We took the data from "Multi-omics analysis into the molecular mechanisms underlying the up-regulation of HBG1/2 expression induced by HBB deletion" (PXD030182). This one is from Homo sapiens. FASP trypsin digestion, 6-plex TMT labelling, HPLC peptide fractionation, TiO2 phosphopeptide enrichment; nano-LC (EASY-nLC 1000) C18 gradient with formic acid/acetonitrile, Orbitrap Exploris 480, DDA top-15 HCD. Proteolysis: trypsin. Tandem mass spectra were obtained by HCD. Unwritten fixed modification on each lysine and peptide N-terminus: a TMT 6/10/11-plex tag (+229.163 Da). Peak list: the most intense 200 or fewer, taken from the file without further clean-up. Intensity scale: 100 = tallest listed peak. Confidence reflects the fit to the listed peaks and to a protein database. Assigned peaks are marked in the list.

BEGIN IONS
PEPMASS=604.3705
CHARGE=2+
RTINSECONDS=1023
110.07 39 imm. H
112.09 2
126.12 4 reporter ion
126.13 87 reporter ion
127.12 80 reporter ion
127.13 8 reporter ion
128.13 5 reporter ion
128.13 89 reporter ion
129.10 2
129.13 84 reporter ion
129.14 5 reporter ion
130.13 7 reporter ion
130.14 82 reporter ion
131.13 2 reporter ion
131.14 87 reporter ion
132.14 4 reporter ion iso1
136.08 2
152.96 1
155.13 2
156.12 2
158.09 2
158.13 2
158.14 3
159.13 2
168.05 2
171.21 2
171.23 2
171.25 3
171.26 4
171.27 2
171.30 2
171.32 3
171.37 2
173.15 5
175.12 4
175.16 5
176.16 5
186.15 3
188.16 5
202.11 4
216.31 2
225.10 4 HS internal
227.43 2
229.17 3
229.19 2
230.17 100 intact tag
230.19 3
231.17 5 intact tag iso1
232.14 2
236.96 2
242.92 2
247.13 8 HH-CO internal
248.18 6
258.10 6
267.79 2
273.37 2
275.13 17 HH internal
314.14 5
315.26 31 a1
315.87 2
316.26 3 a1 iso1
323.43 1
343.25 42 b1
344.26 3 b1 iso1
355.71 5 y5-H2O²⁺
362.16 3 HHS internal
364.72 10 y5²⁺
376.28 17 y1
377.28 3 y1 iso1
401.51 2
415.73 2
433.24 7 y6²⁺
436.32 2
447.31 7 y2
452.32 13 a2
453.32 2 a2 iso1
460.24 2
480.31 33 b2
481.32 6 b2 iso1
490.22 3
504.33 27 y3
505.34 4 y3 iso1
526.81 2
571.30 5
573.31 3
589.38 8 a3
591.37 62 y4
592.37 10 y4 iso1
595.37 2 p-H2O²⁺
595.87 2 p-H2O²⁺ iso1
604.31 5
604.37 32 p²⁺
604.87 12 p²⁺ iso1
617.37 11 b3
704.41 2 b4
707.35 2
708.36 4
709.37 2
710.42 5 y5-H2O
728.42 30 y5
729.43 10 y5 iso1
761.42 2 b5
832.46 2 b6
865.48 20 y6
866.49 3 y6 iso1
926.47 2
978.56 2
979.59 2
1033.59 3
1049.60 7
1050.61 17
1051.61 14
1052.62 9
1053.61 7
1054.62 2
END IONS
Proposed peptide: IHHSGAK (confidence 0.99)
PTMs: only the fixed ones; Elemental formula: C48[13C]8H92N14[15N]2O13; Calculated monoisotopic mass: 1206.7239 Da; Precursor mass error: +2.1 ppm; From protein: T-complex protein 1 subunit eta (CCT7, Q99832); Organism: Homo sapiens; Measured neutral mass: 1206.726 Da; Stretches of unproven order: none